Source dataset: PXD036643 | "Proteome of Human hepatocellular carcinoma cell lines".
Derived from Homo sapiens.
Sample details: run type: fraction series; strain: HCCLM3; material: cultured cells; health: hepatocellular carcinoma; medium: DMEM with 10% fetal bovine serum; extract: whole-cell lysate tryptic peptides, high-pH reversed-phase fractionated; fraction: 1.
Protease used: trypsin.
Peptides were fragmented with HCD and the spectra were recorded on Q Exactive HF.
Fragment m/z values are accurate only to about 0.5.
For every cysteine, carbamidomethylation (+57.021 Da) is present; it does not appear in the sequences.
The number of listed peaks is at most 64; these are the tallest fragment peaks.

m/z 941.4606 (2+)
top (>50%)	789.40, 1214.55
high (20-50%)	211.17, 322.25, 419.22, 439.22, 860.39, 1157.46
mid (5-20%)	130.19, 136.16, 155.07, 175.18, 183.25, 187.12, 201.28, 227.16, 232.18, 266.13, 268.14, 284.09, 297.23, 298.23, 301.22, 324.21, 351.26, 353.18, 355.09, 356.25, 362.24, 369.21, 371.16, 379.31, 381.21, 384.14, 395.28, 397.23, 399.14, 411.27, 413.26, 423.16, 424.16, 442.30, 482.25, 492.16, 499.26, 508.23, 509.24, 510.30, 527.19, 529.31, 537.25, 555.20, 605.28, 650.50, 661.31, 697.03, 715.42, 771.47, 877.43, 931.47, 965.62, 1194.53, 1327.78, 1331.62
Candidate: SAEGPLLGPEAAPSGEGAGSK
Reliability: 0.99
Other contenders: none
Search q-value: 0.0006
Protein match: Protein cholesin (CHLSN, Q9BRJ6)
Location: 23-43
Peak identities:
y1-NH3+ 130.19
y4+ 362.24
y5+ 419.22
b5-H2O+ 424.16
b5+ 442.30
a6+ 527.19
b6-H2O+ 537.25
b6+ 555.20
y7+ 605.28
y9+ 789.40
y10+ 860.39
y11+ 931.47
y13+ 1157.46
y14+ 1214.55
y15+ 1327.78